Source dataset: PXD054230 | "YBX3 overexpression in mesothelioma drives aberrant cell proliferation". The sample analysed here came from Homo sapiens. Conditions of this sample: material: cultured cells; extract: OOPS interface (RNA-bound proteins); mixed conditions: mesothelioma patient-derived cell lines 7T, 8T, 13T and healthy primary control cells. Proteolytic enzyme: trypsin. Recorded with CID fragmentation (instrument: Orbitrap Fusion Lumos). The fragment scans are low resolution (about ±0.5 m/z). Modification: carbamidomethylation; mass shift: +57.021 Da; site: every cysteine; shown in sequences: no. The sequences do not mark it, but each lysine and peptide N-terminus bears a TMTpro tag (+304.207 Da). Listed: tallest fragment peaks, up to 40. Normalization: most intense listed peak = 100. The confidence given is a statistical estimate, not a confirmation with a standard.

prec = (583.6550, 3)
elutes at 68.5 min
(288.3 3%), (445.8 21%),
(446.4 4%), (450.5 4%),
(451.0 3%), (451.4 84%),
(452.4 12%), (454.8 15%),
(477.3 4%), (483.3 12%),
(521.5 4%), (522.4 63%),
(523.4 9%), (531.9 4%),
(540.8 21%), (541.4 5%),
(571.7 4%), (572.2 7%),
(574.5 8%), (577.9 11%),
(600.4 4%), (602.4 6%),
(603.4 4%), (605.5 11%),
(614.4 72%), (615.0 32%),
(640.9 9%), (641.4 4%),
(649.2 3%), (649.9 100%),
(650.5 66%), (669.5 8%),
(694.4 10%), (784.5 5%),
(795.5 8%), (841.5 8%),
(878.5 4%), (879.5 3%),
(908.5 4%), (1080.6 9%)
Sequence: GCTATLGN[+0.9840]FAK (very high, 99%)
Modifications: deamidation on N8
Precursor mass error: +0.4 ppm
Protein match: Small ribosomal subunit protein uS5 (RPS2, P15880)
Location: 228-238
Protein's organism: Homo sapiens
Stretches of unproven order: G1-T5
Identified fragments: 649.9 -> b(10)++, 451.4 -> y(1), 614.4 -> y(9)++ or b(9)++, 522.4 -> y(2), 540.8 -> b(8)++, 445.8 -> b(6)-H2O++, 454.8 -> b(6)++, 483.3 -> b(7)++, 452.4 -> y(1) 13C, 577.9 -> precursor-H2O+++, 605.5 -> b(9)-H2O++ or y(9)-H2O++, 694.4 -> b(4) or y(10)++, 523.4 -> y(2) 13C, 1080.6 -> b(8), 640.9 -> b(10)-H2O++, 795.5 -> b(5), 669.5 -> y(3), 841.5 -> y(5), 784.5 -> y(4), 531.9 -> b(8)-H2O++, 908.5 -> b(6)